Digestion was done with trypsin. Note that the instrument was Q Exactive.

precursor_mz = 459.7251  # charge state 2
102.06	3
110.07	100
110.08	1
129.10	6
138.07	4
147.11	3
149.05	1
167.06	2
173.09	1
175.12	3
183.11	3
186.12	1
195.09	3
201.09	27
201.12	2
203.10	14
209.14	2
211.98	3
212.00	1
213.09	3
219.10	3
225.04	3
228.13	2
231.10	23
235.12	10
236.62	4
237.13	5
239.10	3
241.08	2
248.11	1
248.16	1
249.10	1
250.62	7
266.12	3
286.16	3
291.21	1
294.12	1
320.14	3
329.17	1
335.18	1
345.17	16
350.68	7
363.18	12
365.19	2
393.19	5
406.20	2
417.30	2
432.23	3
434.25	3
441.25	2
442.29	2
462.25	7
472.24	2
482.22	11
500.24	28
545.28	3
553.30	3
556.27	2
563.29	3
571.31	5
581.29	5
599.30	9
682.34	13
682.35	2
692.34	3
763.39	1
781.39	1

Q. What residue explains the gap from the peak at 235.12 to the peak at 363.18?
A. gap=128.06; residue=glutamine (Q); residue mass=128.06

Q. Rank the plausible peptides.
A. HPQHVTEA
Chance of being right: 0.98

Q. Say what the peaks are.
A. imm. H = 110.07 | b4 = 500.24 | y2-H2O = 201.09 | internal TE = 231.10 | b3-H2O = 345.17 | internal TE-CO = 203.10 | b6-H2O = 682.34 | b3 = 363.18 | b4-H2O = 482.22 | b2 = 235.12 | b5 = 599.30 | b4²⁺ = 250.62 | internal PQHV = 462.25 | b6²⁺ = 350.68 | internal HV = 237.13 | b5-H2O = 581.29 | internal PQHVTE = 692.34 | imm. E = 102.06 | internal QH = 266.12 | y2 = 219.10 | internal PQHVT = 563.29 | internal TE-H2O = 213.09 | internal VT-H2O = 183.11 | internal QHV = 365.19 | b7-H2O²⁺ = 406.20 | internal VT = 201.12 | y5 = 556.27 | a4 = 472.24 | internal HV-CO = 209.14 | a3 = 335.18 | y7 = 781.39

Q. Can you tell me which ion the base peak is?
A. m/z 110.07 represents imm. H, namely the immonium ion of histidine.

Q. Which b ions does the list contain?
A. b2, b3, b4, b5 and b6.